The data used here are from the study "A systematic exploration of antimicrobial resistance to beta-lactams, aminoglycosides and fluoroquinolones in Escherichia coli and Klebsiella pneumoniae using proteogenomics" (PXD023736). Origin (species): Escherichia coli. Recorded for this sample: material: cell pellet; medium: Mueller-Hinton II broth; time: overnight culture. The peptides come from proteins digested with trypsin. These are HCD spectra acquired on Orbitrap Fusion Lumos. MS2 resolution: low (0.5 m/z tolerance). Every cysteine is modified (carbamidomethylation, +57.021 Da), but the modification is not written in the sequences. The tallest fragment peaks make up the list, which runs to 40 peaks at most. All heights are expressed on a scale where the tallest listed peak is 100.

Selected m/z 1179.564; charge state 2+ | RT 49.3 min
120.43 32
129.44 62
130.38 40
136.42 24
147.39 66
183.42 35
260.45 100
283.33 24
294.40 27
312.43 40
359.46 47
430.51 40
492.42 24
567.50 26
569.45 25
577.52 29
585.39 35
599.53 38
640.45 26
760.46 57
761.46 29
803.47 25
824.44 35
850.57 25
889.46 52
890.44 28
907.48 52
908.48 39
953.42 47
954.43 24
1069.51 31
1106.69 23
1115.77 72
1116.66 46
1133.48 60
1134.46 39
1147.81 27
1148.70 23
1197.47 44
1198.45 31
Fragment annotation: y(1) +K 147.39, y(2) +L 260.45, y(3) +V 359.46, y(4) +A 430.51, y(5) +F 577.52, y(8) +SGE 850.57, b(6) 824.44, b(7) +E 953.42, b(9) +PM[+15.9949] 1197.47, immonium F 120.43, b(7) isotope 954.43, b(9) isotope 1198.45
Peptide matches:
#1 EM[+15.9949]FREDEPM[+15.9949]PLTSGEFAVLK: good
Cleavages seen: 9 of 19
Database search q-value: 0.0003
Source protein: DNA-binding dual transcriptional regulator OmpR (ompR, P0AA18)
Residues: 151-170
Taxon: Escherichia coli
Neutral mass: 2357.113 Da